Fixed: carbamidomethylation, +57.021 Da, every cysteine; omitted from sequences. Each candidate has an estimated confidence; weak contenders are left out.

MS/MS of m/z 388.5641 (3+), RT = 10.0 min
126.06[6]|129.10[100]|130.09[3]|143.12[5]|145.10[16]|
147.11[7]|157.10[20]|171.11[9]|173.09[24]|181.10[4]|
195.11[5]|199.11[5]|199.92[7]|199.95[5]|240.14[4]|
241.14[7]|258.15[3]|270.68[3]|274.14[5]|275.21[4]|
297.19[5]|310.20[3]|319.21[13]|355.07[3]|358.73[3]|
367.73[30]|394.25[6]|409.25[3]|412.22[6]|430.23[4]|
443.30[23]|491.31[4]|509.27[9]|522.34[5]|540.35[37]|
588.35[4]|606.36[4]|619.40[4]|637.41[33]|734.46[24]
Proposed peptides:
  GVTATPPPPAKK (very high)
Molecular formula: C53H90N14O15
Calculated mass: 1162.6710 Da
Precursor mass error: -0.5 ppm
Share of listed intensity explained: 87%
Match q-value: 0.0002
From protein: Actin interacting protein 3-like C-terminal domain-containing protein (GEV33_006913, A0A8J6HJN3)
Interpreted peaks: 129.10 a2 | 130.09 y1-NH3 | 145.10 int(TA-CO) | 147.11 y1 | 157.10 b2 | 171.11 int(TP-CO) | 173.09 int(TA) | 181.10 int(TP-H2O) | 195.11 int(PP) | 199.11 int(TP) | 240.14 b3-H2O | 258.15 b3 | 270.68 y5^2 | 274.14 int(TAT) | 275.21 y2 | 297.19 int(PAK) | 319.21 y6^2 | 367.73 y7^2 | 409.25 y8-H2O^2 | 412.22 b5-H2O | 430.23 b5 | 443.30 y4 | 509.27 b6-H2O | 540.35 y5 | 588.35 int(PPPPAK) | 637.41 y6 | 734.46 y7

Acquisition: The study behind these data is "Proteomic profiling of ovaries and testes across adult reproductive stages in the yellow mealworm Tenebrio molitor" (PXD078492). The sample is from Tenebrio molitor. Recorded for this sample: material: ovary; time: 1 days post-eclosion. Peptides were generated by digestion with trypsin. Fragmentation by HCD; spectra measured on Q Exactive HF.